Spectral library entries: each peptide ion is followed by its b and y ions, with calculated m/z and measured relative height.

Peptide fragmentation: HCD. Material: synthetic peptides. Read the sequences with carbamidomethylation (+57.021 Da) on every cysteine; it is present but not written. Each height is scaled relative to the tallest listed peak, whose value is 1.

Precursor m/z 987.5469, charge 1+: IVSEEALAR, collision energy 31
m/z 175.119 (I 1.00) = y1
m/z 213.160 (I 0.13) = b2
m/z 246.156 (I 0.13) = y2
m/z 430.277 (I 0.96) = y4
m/z 558.277 (I 0.19) = b5
m/z 559.320 (I 0.70) = y5
m/z 629.314 (I 0.59) = b6
m/z 742.398 (I 0.12) = b7

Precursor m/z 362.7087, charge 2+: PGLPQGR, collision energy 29
m/z 155.081 (I 0.66) = b2
m/z 175.119 (I 0.05) = y1
m/z 229.130 (I 0.09) = y4++
m/z 232.140 (I 0.03) = y2
m/z 268.166 (I 0.11) = b3
m/z 285.672 (I 0.01) = y5++
m/z 360.199 (I 0.06) = y3
m/z 457.252 (I 1.00) = y4
m/z 570.336 (I 0.11) = y5
m/z 627.357 (I 0.51) = y6

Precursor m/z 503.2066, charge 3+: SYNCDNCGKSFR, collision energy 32
m/z 175.119 (I 0.17) = y1
m/z 251.103 (I 0.23) = b2
m/z 297.672 (I 0.03) = y5++
m/z 322.187 (I 0.14) = y2
m/z 365.146 (I 0.02) = b3
m/z 377.687 (I 0.10) = y6++
m/z 409.219 (I 0.67) = y3
m/z 434.708 (I 0.27) = y7++
m/z 492.222 (I 0.29) = y8++
m/z 537.314 (I 0.09) = y4
m/z 572.237 (I 0.84) = y9++
m/z 594.336 (I 0.34) = y5
m/z 629.259 (I 1.00) = y10++
m/z 710.790 (I 0.04) = y11++
m/z 754.366 (I 0.20) = y6
m/z 868.409 (I 0.23) = y7
m/z 983.436 (I 0.30) = y8
m/z 1143.467 (I 0.03) = y9

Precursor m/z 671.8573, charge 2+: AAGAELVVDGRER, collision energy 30
m/z 175.119 (I 0.23) = y1
m/z 200.103 (I 0.25) = b3
m/z 271.140 (I 0.15) = b4
m/z 400.183 (I 0.21) = b5
m/z 472.270 (I 0.29) = y8++
m/z 513.267 (I 0.29) = b6
m/z 517.284 (I 1.00) = y4
m/z 572.309 (I 0.10) = y10++
m/z 600.820 (I 0.38) = y11++
m/z 612.335 (I 0.23) = b7
m/z 632.311 (I 0.23) = y5
m/z 636.339 (I 0.08) = y12++
m/z 731.379 (I 0.23) = y6
m/z 826.430 (I 0.25) = b9
m/z 830.448 (I 0.15) = y7
m/z 1168.596 (I 0.19) = b12

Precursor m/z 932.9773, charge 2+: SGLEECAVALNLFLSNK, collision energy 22
m/z 147.113 (I 0.04) = y1
m/z 258.145 (I 0.08) = b3
m/z 261.156 (I 0.10) = y2
m/z 348.188 (I 0.42) = y3
m/z 387.187 (I 0.15) = b4
m/z 461.272 (I 0.26) = y4
m/z 516.230 (I 0.19) = b5
m/z 608.340 (I 0.24) = y5
m/z 675.366 (I 0.02) = y12++
m/z 676.261 (I 0.14) = b6
m/z 721.424 (I 0.12) = y6
m/z 739.887 (I 0.03) = y13++
m/z 747.298 (I 0.28) = b7
m/z 804.409 (I 0.08) = y14++
m/z 835.467 (I 0.47) = y7
m/z 846.366 (I 0.56) = b8
m/z 860.951 (I 0.05) = y15++
m/z 917.403 (I 0.32) = b9
m/z 948.551 (I 0.43) = y8
m/z 1019.588 (I 1.00) = y9
m/z 1030.487 (I 0.24) = b10
m/z 1118.657 (I 0.40) = y10
m/z 1144.530 (I 0.06) = b11
m/z 1189.694 (I 0.24) = y11
m/z 1257.614 (I 0.13) = b12
m/z 1349.725 (I 0.28) = y12
m/z 1404.683 (I 0.11) = b13
m/z 1478.767 (I 0.18) = y13
m/z 1517.767 (I 0.11) = b14
m/z 1604.799 (I 0.03) = b15
m/z 1607.810 (I 0.02) = y14
m/z 1718.842 (I 0.02) = b16

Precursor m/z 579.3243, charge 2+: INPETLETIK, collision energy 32
m/z 147.113 (I 0.08) = y1
m/z 228.134 (I 0.32) = b2
m/z 260.197 (I 0.03) = y2
m/z 361.245 (I 0.07) = y3
m/z 465.761 (I 1.00) = y8++
m/z 490.287 (I 0.09) = y4
m/z 522.782 (I 0.03) = y9++
m/z 603.371 (I 0.07) = y5
m/z 704.419 (I 0.30) = y6
m/z 833.461 (I 0.17) = y7
m/z 930.514 (I 0.90) = y8
m/z 1044.557 (I 0.04) = y9

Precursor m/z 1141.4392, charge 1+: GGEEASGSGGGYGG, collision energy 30
m/z 244.093 (I 0.30) = b3
m/z 296.124 (I 0.49) = y3
m/z 373.135 (I 0.24) = b4
m/z 410.167 (I 0.22) = y5
m/z 444.173 (I 0.35) = b5
m/z 467.188 (I 0.28) = y6
m/z 531.205 (I 0.39) = b6
m/z 554.221 (I 0.36) = y7
m/z 611.242 (I 0.80) = y8
m/z 675.258 (I 0.39) = b8
m/z 698.274 (I 1.00) = y9
m/z 769.311 (I 0.24) = y10
m/z 846.322 (I 0.36) = b11
m/z 1009.386 (I 0.36) = b12

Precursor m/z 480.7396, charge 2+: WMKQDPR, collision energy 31
m/z 175.119 (I 0.07) = y1
m/z 272.172 (I 1.00) = y2
m/z 318.127 (I 0.03) = b2
m/z 446.222 (I 0.01) = b3
m/z 515.257 (I 0.03) = y4
m/z 574.281 (I 0.02) = b4
m/z 643.352 (I 0.08) = y5
m/z 689.308 (I 0.16) = b5
m/z 774.393 (I 0.04) = y6

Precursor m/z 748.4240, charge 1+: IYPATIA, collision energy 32
m/z 203.139 (I 0.06) = y2
m/z 277.155 (I 0.25) = b2
m/z 304.187 (I 0.15) = y3
m/z 374.207 (I 0.09) = b3
m/z 375.224 (I 0.03) = y4
m/z 445.245 (I 0.04) = b4
m/z 472.277 (I 1.00) = y5
m/z 546.292 (I 0.11) = b5
m/z 635.340 (I 0.08) = y6
m/z 659.376 (I 0.02) = b6

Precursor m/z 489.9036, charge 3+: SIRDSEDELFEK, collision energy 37
m/z 147.113 (I 0.68) = y1
m/z 201.123 (I 0.19) = b2
m/z 236.629 (I 0.03) = b4++
m/z 276.155 (I 0.65) = y2
m/z 280.145 (I 0.03) = b5++
m/z 357.224 (I 0.17) = b3
m/z 402.180 (I 0.02) = b7++
m/z 423.224 (I 1.00) = y3
m/z 472.251 (I 0.34) = b4
m/z 536.308 (I 0.51) = y4
m/z 559.283 (I 0.53) = b5
m/z 634.294 (I 0.07) = y10++
m/z 665.350 (I 0.16) = y5
m/z 688.326 (I 0.37) = b6
m/z 780.377 (I 0.21) = y6
m/z 803.353 (I 0.88) = b7
m/z 932.396 (I 0.31) = b8
m/z 1045.480 (I 0.04) = b9

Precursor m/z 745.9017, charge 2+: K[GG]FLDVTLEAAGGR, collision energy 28
m/z 175.119 (I 0.03) = y1
m/z 232.140 (I 0.02) = y2
m/z 289.162 (I 0.10) = y3
m/z 360.199 (I 0.10) = y4
m/z 390.214 (I 0.36) = b2
m/z 431.236 (I 0.18) = y5
m/z 503.298 (I 0.40) = b3
m/z 560.279 (I 0.20) = y6
m/z 618.325 (I 0.19) = b4
m/z 673.363 (I 0.19) = y7
m/z 717.393 (I 0.39) = b5
m/z 774.410 (I 0.61) = y8
m/z 818.441 (I 0.06) = b6
m/z 873.479 (I 0.36) = y9
m/z 931.525 (I 0.06) = b7
m/z 988.506 (I 0.72) = y10
m/z 1060.567 (I 0.09) = b8
m/z 1101.590 (I 1.00) = y11
m/z 1131.604 (I 0.05) = b9
m/z 1202.642 (I 0.04) = b10
m/z 1248.658 (I 0.21) = y12
m/z 1259.663 (I 0.02) = b11